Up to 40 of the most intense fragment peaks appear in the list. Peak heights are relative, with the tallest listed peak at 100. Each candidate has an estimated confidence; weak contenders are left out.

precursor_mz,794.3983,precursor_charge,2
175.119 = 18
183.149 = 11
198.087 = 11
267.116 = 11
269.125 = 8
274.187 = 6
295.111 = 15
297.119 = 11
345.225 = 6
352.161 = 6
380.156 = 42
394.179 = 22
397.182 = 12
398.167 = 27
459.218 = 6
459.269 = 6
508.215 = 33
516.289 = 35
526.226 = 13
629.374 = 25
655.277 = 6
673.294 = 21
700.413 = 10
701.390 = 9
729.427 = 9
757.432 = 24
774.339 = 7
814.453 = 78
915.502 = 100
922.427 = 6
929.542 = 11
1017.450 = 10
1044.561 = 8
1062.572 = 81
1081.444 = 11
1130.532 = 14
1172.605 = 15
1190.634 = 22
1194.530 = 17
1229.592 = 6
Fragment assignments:
175.12: y1 +R
274.19: y2 +V
345.23: y3 +A
459.27: y4 +N
516.29: y5 +G
629.37: y6 +L
700.41: y7 +A
757.43: y8 +G
814.45: y9 +G
915.50: y10 +T
1062.57: y11 +F
1190.63: y12 +Q
297.12: b4
398.17: b5 +T
526.23: b6 +Q
673.29: b7 +F
774.34: b8 +T
1044.56: y11-H2O
380.16: b5-H2O
508.22: b6-H2O
269.13: a4
Possible peptides:
  (pyro)-QAGGTQFTGGALGNAVR (0.99)
Chemical formula: C67H106N22O23; Theoretical neutral mass: 1586.7801 Da; Explained intensity: 74%; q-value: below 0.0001; Source protein: Eukaryotic translation initiation factor 3 subunit C (NIP1, A0A8S8ZJD4); Protein positions: 859-875; Species: Sordaria macrospora; Neutral mass: 1586.782 Da

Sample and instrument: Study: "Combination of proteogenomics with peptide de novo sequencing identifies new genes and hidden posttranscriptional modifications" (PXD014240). The sample is from Sordaria macrospora. Conditions of this sample: strain: R19027 (wild type); genotype: wild type; genome: PRJNA391581; material: mycelium; time: 7 days; medium: BMM liquid medium; method: trypsin digestion, pH 8. Proteolytic enzyme: trypsin.